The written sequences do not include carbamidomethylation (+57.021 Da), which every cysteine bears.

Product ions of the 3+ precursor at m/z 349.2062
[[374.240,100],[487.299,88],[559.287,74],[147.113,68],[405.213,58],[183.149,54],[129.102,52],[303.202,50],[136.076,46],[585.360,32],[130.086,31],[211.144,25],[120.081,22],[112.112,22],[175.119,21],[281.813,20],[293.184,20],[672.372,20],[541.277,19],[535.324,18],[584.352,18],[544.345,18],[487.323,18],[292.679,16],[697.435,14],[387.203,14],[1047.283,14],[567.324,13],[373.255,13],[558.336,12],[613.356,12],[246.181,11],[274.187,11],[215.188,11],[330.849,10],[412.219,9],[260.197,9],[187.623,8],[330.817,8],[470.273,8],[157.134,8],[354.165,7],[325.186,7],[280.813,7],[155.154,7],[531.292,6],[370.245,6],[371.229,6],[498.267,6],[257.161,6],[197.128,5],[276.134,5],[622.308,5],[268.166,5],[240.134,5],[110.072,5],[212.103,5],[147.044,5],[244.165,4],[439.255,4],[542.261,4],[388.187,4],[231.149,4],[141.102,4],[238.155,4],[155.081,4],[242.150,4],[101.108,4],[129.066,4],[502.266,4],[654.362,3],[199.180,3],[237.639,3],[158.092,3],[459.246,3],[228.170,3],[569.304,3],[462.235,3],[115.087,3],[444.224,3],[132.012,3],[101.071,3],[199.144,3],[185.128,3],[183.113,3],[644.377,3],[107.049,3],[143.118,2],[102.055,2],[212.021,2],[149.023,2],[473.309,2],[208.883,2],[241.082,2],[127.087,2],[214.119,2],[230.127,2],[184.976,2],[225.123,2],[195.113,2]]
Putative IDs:
1. KEFPGLAGVK 99%
PTMs: none; Elemental formula: C49H80N12O13; Calculated mass: 1044.5968 Da; Mass error: -0.0 ppm; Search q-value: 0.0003; Protein: Thioredoxin domain-containing protein 5 (TXNDC5, Q8NBS9); Position in protein: 366-375; Species: Homo sapiens; Neutral mass: 1044.597 Da; Order taken from the database: K1-F3
Marked peaks:
  374.24 y4
  559.29 b5
  147.11 y1
  405.21 b3
  129.10 y1-18
  303.20 y3
  130.09 y1-17
  120.08 F immonium
  672.37 b6
  541.28 b5-18
  544.35 y6
  487.32 y5
  387.20 b3-18
  246.18 y2
  187.62 y4(2+)
  157.13 internal LA-28
  531.29 a5
  268.17 internal PGL
  240.13 b2-18
  244.17 y5(2+)
  542.26 b5-17
  388.19 b3-17
  155.08 internal PG
  242.15 internal GLA
  101.11 a1
  129.07 internal AG
  502.27 b4
  654.36 b6-18
  228.17 y2-18
  101.07 internal AG-28
  185.13 internal LA
  644.38 a6
  102.06 E immonium
  127.09 internal PG-28

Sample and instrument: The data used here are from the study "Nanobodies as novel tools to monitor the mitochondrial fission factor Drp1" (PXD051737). The sample was obtained from Homo sapiens. Sample conditions: strain: HEK293; material: cell lysate pull-down (bound fraction); extract: nanotrap immunoprecipitation. Cleaved with trypsin. Mass spectrometer used: Q Exactive HF. The software merged each recognised isotope cluster into one peak at charge 1.